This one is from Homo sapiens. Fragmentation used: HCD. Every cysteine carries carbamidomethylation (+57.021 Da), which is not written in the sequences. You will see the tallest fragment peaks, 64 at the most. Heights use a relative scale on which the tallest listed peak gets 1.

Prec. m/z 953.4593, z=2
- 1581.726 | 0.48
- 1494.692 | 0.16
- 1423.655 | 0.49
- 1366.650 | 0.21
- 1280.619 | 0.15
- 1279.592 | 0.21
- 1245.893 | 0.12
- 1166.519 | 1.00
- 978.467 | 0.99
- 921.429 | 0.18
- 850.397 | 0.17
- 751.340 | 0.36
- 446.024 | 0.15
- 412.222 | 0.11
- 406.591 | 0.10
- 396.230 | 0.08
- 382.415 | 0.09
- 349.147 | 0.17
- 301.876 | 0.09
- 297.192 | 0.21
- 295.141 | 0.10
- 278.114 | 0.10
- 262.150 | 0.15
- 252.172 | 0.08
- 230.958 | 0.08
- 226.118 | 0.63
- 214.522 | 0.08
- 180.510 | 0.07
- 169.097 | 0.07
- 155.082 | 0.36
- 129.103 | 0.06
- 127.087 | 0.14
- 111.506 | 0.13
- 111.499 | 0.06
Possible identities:
1) GPAVSAGSLGMGAVSWSESR 0.99
Mods: none; Chemical formula: C80H128N24O28S; Error: -0.5 ppm; Matched intensity: 75%; Bond coverage: 13 of 19; Protein: Zinc finger protein 219 (ZNF219, Q9P2Y4); Location: 32-51; Organism: Homo sapiens
Annotated peaks:
127.087: a2
155.082: b2
169.097: int. PA
226.118: b3
262.150: y2
412.222: b5
751.340: y6
850.397: y7
921.429: y8
978.467: y9
1166.519: y11
1279.592: y12
1366.650: y13
1423.655: y14
1494.692: y15
1581.726: y16